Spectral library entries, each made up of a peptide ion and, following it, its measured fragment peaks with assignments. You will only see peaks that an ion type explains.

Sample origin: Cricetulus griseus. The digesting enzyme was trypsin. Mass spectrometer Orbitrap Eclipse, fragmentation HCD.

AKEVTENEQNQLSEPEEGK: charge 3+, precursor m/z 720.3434
200.139, 116 = b2
204.134, 90 = y2
329.182, 67 = b3
333.177, 82 = y3
356.146, 86 = internal EPE
428.251, 181 = b4
541.261, 61 = y5-H2O
559.273, 751 = y5
572.269, 106 = b10(2+)
636.297, 136 = b11(2+)
658.342, 90 = b6
670.305, 83 = y6-H2O
688.316, 156 = y6
775.347, 999 = y7
888.431, 468 = y8
901.429, 63 = b8
999.463, 72 = y9-NH3
1016.495, 100 = y9
1029.485, 112 = b9
1130.540, 103 = y10
1143.531, 64 = b10
Match confidence: high

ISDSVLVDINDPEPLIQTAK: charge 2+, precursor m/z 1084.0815
201.123, 46 = b2
213.160, 56 = internal VL
218.150, 36 = y2
272.088, 61 = internal SDS-H2O
282.181, 73 = internal SVL-H2O
284.124, 50 = internal DSV-H2O
290.098, 51 = internal SDS
298.140, 35 = b3-H2O
300.192, 84 = internal SVL
302.135, 46 = internal DSV
316.150, 68 = b3
319.198, 83 = y3
328.187, 58 = internal LVD
343.161, 65 = internal DIN
385.172, 109 = b4-H2O
389.167, 177 = internal SDSV
399.261, 43 = internal SVLV
403.183, 88 = b4
415.219, 75 = internal DSVL
429.244, 60 = y4-H2O
430.230, 68 = y4-NH3
437.240, 34 = internal PEPL
447.256, 207 = y4
452.287, 43 = internal PLIQ
474.256, 166 = a5
484.241, 279 = b5-H2O
502.251, 394 = b5
550.325, 35 = internal PEPLI
560.341, 137 = y5
587.341, 44 = a6
597.325, 115 = b6-H2O
615.336, 179 = b6
678.383, 50 = internal PEPLIQ
696.394, 58 = b7-H2O
714.403, 81 = b7
770.478, 547 = y7
811.420, 40 = b8-H2O
829.431, 126 = b8
942.514, 34 = b9
996.574, 999 = y9
1111.600, 178 = y10
1208.619, 43 = y11-NH3
1225.644, 412 = y11
1338.726, 219 = y12
1435.736, 43 = y13-H2O
1436.729, 66 = y13-NH3
1453.755, 669 = y13
1552.822, 306 = y14
1665.907, 215 = y15
Match confidence: high

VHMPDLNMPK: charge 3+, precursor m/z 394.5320
110.072, 250 = H immonium
129.103, 846 = y1-H2O
130.087, 442 = y1-NH3
147.113, 817 = y1
226.155, 161 = y2-H2O
237.135, 674 = b2
244.166, 999 = y2
326.172, 102 = internal PDL
344.128, 85 = internal MPD
368.176, 920 = b3
375.207, 152 = y3
472.223, 150 = y4-NH3
489.249, 265 = y4
580.256, 328 = b5
Match confidence: high